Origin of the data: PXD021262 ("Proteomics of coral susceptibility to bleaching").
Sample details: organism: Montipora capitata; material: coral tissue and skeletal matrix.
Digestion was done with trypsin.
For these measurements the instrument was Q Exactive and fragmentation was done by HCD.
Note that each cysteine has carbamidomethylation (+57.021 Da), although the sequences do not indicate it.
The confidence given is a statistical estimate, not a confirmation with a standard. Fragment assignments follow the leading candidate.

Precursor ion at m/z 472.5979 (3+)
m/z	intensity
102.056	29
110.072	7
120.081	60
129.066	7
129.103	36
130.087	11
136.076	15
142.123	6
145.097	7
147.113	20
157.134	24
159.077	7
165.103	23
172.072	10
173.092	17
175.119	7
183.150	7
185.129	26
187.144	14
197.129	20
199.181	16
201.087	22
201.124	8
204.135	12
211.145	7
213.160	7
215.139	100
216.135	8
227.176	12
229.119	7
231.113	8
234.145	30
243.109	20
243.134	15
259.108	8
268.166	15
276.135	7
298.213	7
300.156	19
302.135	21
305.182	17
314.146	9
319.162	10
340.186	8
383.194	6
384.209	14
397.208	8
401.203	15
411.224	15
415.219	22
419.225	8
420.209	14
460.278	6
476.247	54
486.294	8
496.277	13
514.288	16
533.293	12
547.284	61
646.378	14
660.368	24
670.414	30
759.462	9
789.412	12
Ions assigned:
b2 215.139
y6 547.284
y5 476.247
y1-H2O 129.103
y2 234.145
immonium E 102.056
internal-LA 185.129
y7 660.368
internal-LA-CO 157.134
b4 415.219
internal-AE 201.087
internal-TAE 302.135
internal-AGN 243.109
b2-H2O 197.129
y1 147.113
internal-AEV 300.156
internal-TA 173.092
y3 305.182
b5 514.288
b3-H2O 268.166
internal-LE 243.134
internal-TAEV 401.203
a2 187.144
b5-H2O 496.277
y8 789.412
y1-NH3 130.087
internal-GN 172.072
internal-AGNA 314.146
a5 486.294
b4-H2O 397.208
internal-EV-CO 201.124
y4 419.225
y2-H2O 216.135
internal-AS 159.077
internal-VL 213.160
internal-EV 229.119
internal-TA-CO 145.097
internal-AG 129.066
Suggested sequence: LTAEVLELAGNASK - very strong
Monoisotopic mass: 1414.7668 Da
Error: +3.6 ppm
Bond coverage: 11 of 13
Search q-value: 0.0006
Order taken from the database: L1-T2, A3-E4